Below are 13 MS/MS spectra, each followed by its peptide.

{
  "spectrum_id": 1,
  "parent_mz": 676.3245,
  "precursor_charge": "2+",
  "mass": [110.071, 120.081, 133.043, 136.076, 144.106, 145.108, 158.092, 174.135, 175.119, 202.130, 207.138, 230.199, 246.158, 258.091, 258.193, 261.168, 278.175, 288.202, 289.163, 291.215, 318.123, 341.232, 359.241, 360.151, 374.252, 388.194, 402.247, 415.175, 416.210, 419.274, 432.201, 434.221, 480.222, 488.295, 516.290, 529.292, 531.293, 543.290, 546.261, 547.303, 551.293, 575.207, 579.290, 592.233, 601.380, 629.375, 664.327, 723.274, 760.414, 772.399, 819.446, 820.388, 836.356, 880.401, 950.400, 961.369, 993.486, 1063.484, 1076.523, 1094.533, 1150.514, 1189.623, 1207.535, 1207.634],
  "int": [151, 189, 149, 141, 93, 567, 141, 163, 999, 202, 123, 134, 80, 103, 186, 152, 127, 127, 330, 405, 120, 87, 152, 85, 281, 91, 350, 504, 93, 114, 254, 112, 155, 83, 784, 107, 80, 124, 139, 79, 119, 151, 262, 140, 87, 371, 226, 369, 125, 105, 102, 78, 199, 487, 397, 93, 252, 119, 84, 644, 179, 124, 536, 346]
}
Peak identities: {"Imm-C(cam)": 133.043, "tag ion": 145.108, "y1-NH3": 158.092, "a1": 174.135, "y1": 175.119, "b1": 202.130, "C[+57.0215]P internal": 258.091, "a2": 261.168, "b2": 289.163, "y2-NH3": 318.123, "a3": 374.252, "b3": 402.247, "y3-NH3": 415.175, "y3": 432.201, "a4": 488.295, "b4": 516.290, "y4-NH3": 575.207, "y4": 592.233, "a5": 601.380, "b5": 629.375, "y5": 723.274, "b6": 760.414, "y6": 836.356, "y7": 950.400, "y8": 1063.484, "y9": 1150.514}
Call: [+144.1021]-GSLNIMC[+57.0215]PC[+57.0215]R
Conf.: 99%
Could also be: -
Modifications: an iTRAQ 4-plex tag on the N-terminus, carbamidomethylation on C7 and carbamidomethylation on C9 | Chemical formula: C51[13C]3H94N17[15N]O16S3 | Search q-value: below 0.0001 | Neutral mass: 1350.634 Da

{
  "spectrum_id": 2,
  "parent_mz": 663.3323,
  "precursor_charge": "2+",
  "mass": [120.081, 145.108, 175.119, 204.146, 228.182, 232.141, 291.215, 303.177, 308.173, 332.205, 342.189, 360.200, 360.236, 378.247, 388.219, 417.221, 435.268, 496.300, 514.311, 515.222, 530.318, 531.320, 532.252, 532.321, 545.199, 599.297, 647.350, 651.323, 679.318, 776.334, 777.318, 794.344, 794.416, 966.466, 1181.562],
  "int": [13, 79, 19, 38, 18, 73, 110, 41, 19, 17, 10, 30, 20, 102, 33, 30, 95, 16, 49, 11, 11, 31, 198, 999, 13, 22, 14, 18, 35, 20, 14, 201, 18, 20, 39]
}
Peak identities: {"Imm-F": 120.081, "tag ion": 145.108, "a1": 204.146, "b1": 232.141, "y1": 291.215, "a2": 332.205, "b2-H2O": 342.189, "b2": 360.200, "y2-H2O": 360.236, "y2": 378.247, "b3": 417.221, "y3": 435.268, "y4-H2O": 514.311, "b4-NH3": 515.222, "b4": 532.252, "y4": 532.321, "y5": 647.350, "a5": 651.323, "b5": 679.318, "b6-H2O": 776.334, "b6-NH3": 777.318, "b6": 794.344, "y6": 794.416, "y8": 966.466}
Call: [+144.1021]-SQGDFDPGSK[+144.1021]
Conf.: 99%
Could also be: -
Modifications: an iTRAQ 4-plex tag on the N-terminus and an iTRAQ 4-plex tag on K10 | Chemical formula: C51[13C]6H88N14[15N]2O20 | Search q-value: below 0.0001 | Neutral mass: 1324.650 Da

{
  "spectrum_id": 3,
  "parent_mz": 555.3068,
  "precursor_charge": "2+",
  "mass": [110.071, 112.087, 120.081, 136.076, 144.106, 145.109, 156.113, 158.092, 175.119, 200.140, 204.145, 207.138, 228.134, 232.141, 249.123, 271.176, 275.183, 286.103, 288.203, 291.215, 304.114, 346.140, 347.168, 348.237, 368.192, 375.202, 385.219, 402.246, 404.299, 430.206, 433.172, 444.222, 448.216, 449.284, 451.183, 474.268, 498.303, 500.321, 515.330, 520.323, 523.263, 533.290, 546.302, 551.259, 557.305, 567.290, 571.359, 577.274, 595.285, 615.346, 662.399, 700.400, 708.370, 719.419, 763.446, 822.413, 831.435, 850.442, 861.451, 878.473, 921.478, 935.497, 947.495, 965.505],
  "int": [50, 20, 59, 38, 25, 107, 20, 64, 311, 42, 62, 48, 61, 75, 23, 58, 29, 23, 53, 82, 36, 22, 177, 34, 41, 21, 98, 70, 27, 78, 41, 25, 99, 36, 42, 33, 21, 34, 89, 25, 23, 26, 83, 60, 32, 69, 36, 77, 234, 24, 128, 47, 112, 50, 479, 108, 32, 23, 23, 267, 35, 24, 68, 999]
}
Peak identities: {"Imm-R-NH3": 112.087, "Imm-F": 120.081, "tag ion": 145.109, "y1-NH3": 158.092, "y1": 175.119, "IN-CO internal": 200.140, "a1": 204.145, "IN internal": 228.134, "b1": 232.141, "TF internal": 249.123, "y2-NH3": 271.176, "y2": 288.203, "b2": 347.168, "FIN internal": 375.202, "y3-NH3": 385.219, "y3": 402.246, "b3-H2O": 430.206, "b3": 448.216, "y4-NH3": 498.303, "y4": 515.330, "p-H2O++": 546.302, "a4": 567.290, "b4-H2O": 577.274, "b4": 595.285, "y5": 662.399, "b5": 708.370, "y6": 763.446, "b6": 822.413, "y7-NH3": 861.451, "y7": 878.473, "b7": 935.497}
Call: [+144.1021]-SDTFINLR
Conf.: 99%
Could also be: -
Modifications: an iTRAQ 4-plex tag on the N-terminus | Chemical formula: C46[13C]3H80N13[15N]O15 | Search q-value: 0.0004 | Neutral mass: 1108.599 Da

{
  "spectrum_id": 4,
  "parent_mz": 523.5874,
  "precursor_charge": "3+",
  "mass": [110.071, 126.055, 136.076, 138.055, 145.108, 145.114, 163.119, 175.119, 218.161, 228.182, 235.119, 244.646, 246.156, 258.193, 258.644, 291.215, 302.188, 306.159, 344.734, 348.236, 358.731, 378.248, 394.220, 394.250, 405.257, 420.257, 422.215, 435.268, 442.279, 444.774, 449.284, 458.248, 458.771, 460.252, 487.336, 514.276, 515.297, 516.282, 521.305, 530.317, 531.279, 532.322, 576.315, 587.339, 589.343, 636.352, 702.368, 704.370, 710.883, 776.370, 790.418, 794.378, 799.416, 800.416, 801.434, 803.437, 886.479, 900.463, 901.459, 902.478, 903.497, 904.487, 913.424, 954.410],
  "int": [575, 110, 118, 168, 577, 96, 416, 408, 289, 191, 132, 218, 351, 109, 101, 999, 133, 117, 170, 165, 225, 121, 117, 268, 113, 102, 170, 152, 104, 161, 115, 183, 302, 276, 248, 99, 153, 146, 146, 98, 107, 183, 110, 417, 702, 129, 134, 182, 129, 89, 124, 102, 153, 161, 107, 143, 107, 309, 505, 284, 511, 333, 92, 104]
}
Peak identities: {"Imm-H": 110.071, "Imm-Y": 136.076, "tag ion": 145.108, "y1": 175.119, "b3++": 258.644, "b3": 516.282, "y6-H2O": 776.370, "y6": 794.378, "y7": 954.410}
Call: [+144.1021]-HPHVC[+57.0215]YEQAQR
Conf.: 90%
Could also be: -
Modifications: an iTRAQ 4-plex tag on the N-terminus and carbamidomethylation on C5 | Chemical formula: C64[13C]3H101N22[15N]O19S | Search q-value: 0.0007 | Neutral mass: 1567.740 Da

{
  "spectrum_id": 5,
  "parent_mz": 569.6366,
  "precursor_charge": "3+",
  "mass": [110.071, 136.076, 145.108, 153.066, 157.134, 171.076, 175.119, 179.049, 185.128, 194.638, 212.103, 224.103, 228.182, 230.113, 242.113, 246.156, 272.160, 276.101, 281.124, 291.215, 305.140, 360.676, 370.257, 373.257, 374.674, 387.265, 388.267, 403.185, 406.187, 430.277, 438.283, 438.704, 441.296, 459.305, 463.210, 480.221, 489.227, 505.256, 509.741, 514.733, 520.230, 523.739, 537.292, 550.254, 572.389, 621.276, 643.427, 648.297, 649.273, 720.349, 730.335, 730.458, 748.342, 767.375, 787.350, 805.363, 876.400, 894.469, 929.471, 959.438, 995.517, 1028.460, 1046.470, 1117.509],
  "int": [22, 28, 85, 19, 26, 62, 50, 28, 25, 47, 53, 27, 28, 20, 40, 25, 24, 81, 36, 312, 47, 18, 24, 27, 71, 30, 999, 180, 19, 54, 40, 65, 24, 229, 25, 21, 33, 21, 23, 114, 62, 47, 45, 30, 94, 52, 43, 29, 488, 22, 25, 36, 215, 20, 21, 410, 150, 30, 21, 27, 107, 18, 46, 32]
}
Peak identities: {"tag ion": 145.108, "AL-CO internal": 157.134, "AL internal": 185.128, "y2++": 194.638, "GAT-H2O internal": 212.103, "GAT internal": 230.113, "SAL internal": 272.160, "y1": 291.215, "b1": 305.140, "y2-H2O": 370.257, "y2": 388.267, "b2": 406.187, "y3-H2O": 441.296, "y3": 459.305, "b3": 463.210, "b4": 520.230, "y4": 572.389, "a5": 621.276, "y5": 643.427, "b5": 649.273, "a6": 720.349, "b6-H2O": 730.335, "y6": 730.458, "b6": 748.342, "b7-H2O": 787.350, "b7": 805.363, "b8": 876.400, "b9-H2O": 959.438, "b10-H2O": 1046.470, "b11-H2O": 1117.509}
Call: [+144.1021]-C[+57.0215]TGGEVGATSALAPK[+144.1021]
Conf.: 99%
Could also be: -
Modifications: an iTRAQ 4-plex tag on the N-terminus, carbamidomethylation on C1 and an iTRAQ 4-plex tag on K15 | Chemical formula: C66[13C]6H123N19[15N]2O24S | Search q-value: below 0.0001 | Neutral mass: 1705.888 Da

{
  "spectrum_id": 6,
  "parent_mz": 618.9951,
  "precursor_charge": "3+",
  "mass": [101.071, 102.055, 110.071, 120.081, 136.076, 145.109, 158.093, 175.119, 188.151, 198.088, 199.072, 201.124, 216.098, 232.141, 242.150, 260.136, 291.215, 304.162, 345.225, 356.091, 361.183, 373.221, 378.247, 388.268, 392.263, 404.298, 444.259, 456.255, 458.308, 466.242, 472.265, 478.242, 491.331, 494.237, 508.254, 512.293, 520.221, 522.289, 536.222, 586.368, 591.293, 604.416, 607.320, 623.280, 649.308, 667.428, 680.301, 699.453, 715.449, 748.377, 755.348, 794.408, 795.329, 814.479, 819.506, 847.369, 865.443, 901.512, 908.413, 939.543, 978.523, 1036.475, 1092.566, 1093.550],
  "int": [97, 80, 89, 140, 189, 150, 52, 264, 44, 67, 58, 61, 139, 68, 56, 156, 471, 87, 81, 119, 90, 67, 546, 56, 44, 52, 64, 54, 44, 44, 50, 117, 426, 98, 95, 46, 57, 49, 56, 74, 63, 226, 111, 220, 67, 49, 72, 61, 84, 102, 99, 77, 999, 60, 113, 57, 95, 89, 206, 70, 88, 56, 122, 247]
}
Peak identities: {"Imm-Q": 101.071, "Imm-E": 102.055, "Imm-F": 120.081, "tag ion": 145.109, "QS-H2O internal": 198.088, "LS internal": 201.124, "QS internal": 216.098, "b1": 232.141, "LQ internal": 242.150, "y1": 291.215, "b2": 361.183, "y2": 378.247, "y3": 491.331, "b3": 508.254, "y4": 604.416, "b4": 623.280, "b5": 680.301, "y5-NH3": 715.449, "b6": 795.329, "y6": 819.506, "b7": 908.413, "b8": 1036.475}
Call: [+144.1021]-SEFDGDLQSQLLSK[+144.1021]
Conf.: 99%
Could also be: -
Modifications: an iTRAQ 4-plex tag on the N-terminus and an iTRAQ 4-plex tag on K14 | Chemical formula: C75[13C]6H131N19[15N]2O28 | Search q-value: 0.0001 | Neutral mass: 1853.963 Da

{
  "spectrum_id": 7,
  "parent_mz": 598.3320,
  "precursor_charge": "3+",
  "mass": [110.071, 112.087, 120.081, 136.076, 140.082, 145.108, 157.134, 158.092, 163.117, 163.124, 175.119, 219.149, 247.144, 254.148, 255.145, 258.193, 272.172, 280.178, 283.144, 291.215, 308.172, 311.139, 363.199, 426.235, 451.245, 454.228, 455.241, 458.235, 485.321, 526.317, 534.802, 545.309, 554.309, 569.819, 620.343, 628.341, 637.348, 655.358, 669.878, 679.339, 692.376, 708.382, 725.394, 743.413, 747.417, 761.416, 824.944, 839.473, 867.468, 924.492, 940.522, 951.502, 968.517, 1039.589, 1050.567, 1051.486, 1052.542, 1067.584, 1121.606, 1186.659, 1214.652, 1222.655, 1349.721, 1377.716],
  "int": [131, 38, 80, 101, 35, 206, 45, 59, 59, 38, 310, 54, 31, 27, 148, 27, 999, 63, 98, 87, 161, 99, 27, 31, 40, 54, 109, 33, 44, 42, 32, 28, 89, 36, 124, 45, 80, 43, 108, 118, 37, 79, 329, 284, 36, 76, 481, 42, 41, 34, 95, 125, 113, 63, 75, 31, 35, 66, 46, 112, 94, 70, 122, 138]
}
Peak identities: {"Imm-R-NH3": 112.087, "Imm-F": 120.081, "Imm-Y": 136.076, "tag ion": 145.108, "y1-NH3": 158.092, "y1": 175.119, "FV-CO internal": 219.149, "FV internal": 247.144, "y2-NH3": 255.145, "y2": 272.172, "a1": 280.178, "b1": 308.172, "y7++": 363.199, "PGLGE internal": 454.228, "b2": 455.241, "y4": 458.235, "a3": 526.317, "b8++": 534.802, "b3": 554.309, "y11++": 569.819, "y12++": 620.343, "y6": 628.341, "b4-H2O": 637.348, "b4": 655.358, "y13++": 669.878, "b5-H2O": 708.382, "y7": 725.394, "y14++": 743.413, "b13++": 761.416, "y9-NH3": 951.502, "y11-NH3": 1121.606}
Call: [+144.1021]-YFVTAVSRPGLGEPR
Conf.: 99%
Could also be: -
Modifications: an iTRAQ 4-plex tag on the N-terminus | Chemical formula: C79[13C]3H129N22[15N]O22 | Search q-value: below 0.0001 | Neutral mass: 1791.974 Da

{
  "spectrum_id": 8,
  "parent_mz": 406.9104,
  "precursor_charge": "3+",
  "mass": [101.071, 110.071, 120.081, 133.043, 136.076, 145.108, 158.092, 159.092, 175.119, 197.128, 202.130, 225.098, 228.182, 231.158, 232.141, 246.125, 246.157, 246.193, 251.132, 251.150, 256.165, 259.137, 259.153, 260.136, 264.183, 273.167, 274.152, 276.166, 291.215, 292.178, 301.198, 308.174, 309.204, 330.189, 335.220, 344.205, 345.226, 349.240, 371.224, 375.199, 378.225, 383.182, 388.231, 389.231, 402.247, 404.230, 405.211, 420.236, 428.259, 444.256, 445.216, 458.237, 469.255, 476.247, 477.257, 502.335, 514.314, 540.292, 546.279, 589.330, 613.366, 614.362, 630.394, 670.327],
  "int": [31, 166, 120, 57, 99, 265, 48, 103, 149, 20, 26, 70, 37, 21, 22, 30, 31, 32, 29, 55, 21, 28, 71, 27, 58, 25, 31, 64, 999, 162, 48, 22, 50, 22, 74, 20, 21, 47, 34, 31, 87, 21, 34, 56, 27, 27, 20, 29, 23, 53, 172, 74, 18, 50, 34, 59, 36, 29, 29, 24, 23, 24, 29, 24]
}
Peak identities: {"Imm-Q": 101.071, "tag ion": 145.108, "y1-NH3": 158.092, "y1": 175.119, "b1": 246.157, "y2-NH3": 259.137, "y2": 276.166, "b2": 375.199, "b3-H2O": 458.237, "b3": 476.247, "y4": 502.335, "b4": 589.330, "y5-NH3": 613.366, "y5": 630.394}
Call: [+144.1021]-TETIQLITR
Conf.: 90%
Could also be: -
Modifications: an iTRAQ 4-plex tag on the N-terminus | Chemical formula: C50[13C]3H95N14[15N]O17 | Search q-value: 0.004 | Neutral mass: 1217.709 Da

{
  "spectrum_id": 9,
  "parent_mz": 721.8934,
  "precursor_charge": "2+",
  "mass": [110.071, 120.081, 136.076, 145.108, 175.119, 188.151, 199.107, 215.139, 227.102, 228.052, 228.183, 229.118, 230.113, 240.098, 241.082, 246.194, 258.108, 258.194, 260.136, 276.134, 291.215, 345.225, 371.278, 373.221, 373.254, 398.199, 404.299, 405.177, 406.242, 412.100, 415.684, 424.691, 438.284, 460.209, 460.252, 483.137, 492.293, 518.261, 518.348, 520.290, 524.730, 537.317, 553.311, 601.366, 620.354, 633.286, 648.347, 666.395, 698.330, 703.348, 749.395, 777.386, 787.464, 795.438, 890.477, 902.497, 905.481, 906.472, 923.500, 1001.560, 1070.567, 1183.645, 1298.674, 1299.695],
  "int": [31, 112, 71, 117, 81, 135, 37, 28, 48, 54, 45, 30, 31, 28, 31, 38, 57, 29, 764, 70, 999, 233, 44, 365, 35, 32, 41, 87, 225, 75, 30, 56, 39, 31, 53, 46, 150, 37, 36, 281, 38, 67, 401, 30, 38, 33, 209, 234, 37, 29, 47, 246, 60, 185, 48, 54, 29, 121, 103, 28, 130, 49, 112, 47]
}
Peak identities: {"Imm-F": 120.081, "tag ion": 145.108, "QE-CO internal": 230.113, "QE-H2O internal": 240.098, "QE internal": 258.108, "b1": 260.136, "FQ internal": 276.134, "y1": 291.215, "a2": 345.225, "b2": 373.221, "FQE internal": 405.177, "y2": 406.242, "a3": 492.293, "IFQE internal": 518.261, "b3": 520.290, "y3": 553.311, "a4": 620.354, "b4": 648.347, "y4": 666.395, "a5": 749.395, "b5": 777.386, "y5": 795.438, "b6": 890.477, "y6-H2O": 905.481, "y6-NH3": 906.472, "y6": 923.500, "y7": 1070.567, "y8": 1183.645}
Call: [+144.1021]-DIFQEIFDK[+144.1021]
Conf.: 99%
Could also be: -
Modifications: an iTRAQ 4-plex tag on the N-terminus and an iTRAQ 4-plex tag on K9 | Chemical formula: C62[13C]6H103N13[15N]2O19 | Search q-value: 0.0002 | Neutral mass: 1441.772 Da

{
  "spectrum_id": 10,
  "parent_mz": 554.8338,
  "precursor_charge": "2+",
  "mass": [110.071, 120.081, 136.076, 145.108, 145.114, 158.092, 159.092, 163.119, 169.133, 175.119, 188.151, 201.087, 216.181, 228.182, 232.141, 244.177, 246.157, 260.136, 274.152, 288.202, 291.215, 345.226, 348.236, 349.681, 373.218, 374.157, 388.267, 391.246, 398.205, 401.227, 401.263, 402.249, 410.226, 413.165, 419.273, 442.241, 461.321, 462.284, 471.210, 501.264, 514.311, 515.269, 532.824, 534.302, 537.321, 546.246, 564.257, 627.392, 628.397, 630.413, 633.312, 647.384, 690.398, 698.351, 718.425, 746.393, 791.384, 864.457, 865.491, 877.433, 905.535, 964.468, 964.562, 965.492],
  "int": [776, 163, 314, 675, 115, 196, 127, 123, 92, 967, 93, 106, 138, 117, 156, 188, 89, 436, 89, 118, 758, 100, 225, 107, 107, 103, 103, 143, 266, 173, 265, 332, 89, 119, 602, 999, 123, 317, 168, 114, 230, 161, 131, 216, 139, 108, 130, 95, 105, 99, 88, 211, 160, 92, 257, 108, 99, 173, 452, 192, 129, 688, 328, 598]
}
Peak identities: {"Imm-F": 120.081, "tag ion": 145.108, "a1": 216.181, "b1": 244.177, "y1": 291.215, "b2": 391.246, "y2-H2O": 401.263, "y2-NH3": 402.249, "y2": 419.273, "b3": 462.284, "y3": 534.302, "y4": 647.384, "b5": 690.398, "y5": 718.425, "y6": 865.491}
Call: [+144.1021]-VFALDQK[+144.1021]
Conf.: 99%
Could also be: -
Modifications: an iTRAQ 4-plex tag on the N-terminus and an iTRAQ 4-plex tag on K7 | Chemical formula: C46[13C]6H85N11[15N]2O13 | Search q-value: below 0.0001 | Neutral mass: 1107.653 Da

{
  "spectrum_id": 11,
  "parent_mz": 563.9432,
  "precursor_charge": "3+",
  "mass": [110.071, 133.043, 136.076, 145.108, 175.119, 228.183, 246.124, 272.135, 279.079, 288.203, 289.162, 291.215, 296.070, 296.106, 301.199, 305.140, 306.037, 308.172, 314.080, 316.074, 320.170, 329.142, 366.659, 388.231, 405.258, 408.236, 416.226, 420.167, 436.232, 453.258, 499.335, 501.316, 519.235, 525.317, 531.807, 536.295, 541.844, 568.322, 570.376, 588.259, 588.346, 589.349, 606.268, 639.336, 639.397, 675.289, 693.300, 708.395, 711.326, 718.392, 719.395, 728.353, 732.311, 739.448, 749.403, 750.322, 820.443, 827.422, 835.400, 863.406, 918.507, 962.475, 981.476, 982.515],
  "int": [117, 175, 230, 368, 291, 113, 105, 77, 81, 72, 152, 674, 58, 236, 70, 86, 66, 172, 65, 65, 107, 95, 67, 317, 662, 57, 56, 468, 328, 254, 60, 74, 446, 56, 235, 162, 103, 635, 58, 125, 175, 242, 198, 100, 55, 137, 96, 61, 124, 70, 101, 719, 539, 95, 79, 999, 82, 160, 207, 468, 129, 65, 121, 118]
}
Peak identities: {"Imm-C(cam)": 133.043, "Imm-Y": 136.076, "tag ion": 145.108, "y1": 291.215, "b1": 305.140, "y2-NH3": 388.231, "y2": 405.258, "b2": 420.167, "b3": 519.235, "y3": 568.322, "b4-H2O": 588.259, "b4": 606.268, "b5-H2O": 675.289, "b5": 693.300, "y4-NH3": 711.326, "y4": 728.353, "b6-H2O": 732.311, "b6": 750.322, "y5": 827.422, "b7": 863.406, "b8": 962.475}
Call: [+144.1021]-C[+57.0215]DVSSGLVC[+57.0215]YNK[+144.1021]
Conf.: 99%
Could also be: -
Modifications: an iTRAQ 4-plex tag on the N-terminus, carbamidomethylation on C1, carbamidomethylation on C9 and an iTRAQ 4-plex tag on K12 | Chemical formula: C65[13C]6H116N18[15N]2O23S2 | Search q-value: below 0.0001 | Neutral mass: 1688.808 Da

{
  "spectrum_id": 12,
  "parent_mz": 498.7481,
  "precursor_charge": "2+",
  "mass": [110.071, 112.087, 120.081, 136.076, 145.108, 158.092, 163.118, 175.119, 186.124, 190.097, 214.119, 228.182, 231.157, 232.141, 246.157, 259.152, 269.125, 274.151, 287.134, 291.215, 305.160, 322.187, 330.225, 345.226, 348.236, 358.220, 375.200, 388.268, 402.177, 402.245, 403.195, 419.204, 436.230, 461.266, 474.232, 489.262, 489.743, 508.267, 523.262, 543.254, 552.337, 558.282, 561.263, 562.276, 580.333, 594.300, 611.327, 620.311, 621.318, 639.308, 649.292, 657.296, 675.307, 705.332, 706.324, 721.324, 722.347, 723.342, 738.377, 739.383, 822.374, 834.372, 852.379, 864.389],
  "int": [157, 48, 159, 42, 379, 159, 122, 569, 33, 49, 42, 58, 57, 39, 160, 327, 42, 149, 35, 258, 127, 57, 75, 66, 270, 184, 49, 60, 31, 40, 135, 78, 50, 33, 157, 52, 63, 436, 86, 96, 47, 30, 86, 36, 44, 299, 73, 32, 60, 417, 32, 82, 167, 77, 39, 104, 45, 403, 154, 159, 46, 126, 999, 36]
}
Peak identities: {"Imm-R-NH3": 112.087, "Imm-F": 120.081, "tag ion": 145.108, "y1-NH3": 158.092, "y1": 175.119, "a1": 246.157, "b1": 274.151, "y2-NH3": 305.160, "y2": 322.187, "a2": 375.200, "b2": 403.195, "y3-NH3": 419.204, "y3": 436.230, "b3": 474.232, "p-H2O++": 489.743, "y4": 523.262, "b4-H2O": 543.254, "b4": 561.263, "y5": 594.300, "b5-H2O": 657.296, "b5": 675.307, "y6-H2O": 705.332, "y6": 723.342, "b6": 822.374}
Call: [+144.1021]-EEASNFR
Conf.: 99%
Could also be: -
Modifications: an iTRAQ 4-plex tag on the N-terminus | Chemical formula: C39[13C]3H65N12[15N]O15 | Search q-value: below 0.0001 | Neutral mass: 995.482 Da

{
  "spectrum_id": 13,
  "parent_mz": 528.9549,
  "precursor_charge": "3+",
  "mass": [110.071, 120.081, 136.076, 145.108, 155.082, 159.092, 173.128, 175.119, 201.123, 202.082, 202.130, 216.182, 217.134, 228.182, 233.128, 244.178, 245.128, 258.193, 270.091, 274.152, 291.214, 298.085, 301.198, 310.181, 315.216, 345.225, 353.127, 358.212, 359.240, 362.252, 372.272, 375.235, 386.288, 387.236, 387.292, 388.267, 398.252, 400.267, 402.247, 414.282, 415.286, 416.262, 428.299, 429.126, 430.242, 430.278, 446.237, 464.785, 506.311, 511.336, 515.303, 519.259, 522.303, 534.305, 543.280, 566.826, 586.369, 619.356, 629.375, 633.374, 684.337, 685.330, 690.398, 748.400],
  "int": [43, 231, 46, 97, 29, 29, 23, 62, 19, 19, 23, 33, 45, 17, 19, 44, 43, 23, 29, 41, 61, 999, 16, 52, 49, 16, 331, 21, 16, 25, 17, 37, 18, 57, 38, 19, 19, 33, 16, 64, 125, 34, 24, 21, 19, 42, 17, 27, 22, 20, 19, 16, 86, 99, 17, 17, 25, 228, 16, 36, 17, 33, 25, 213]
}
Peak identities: {"Imm-F": 120.081, "tag ion": 145.108, "y1": 175.119, "b1": 274.152, "y5++": 310.181, "y3-NH3": 358.212, "a2": 359.240, "y3": 375.235, "b2": 387.236, "a3": 506.311, "y4": 522.303, "b3": 534.305, "y5": 619.356, "b4": 633.374, "y6": 690.398, "b5": 748.400}
Call: [+144.1021]-EIFVDFAPFLSR
Conf.: 99%
Could also be: -
Modifications: an iTRAQ 4-plex tag on the N-terminus | Chemical formula: C74[13C]3H113N16[15N]O19 | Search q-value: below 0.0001 | Neutral mass: 1583.843 Da

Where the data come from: The origin of the sample is Mus musculus. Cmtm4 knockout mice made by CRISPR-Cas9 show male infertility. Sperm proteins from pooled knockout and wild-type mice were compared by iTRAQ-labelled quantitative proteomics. Sample details: material: sperm; itraq mix: Cmtm4 knockout and wild type. Digest: trypsin. Spectra from Q Exactive.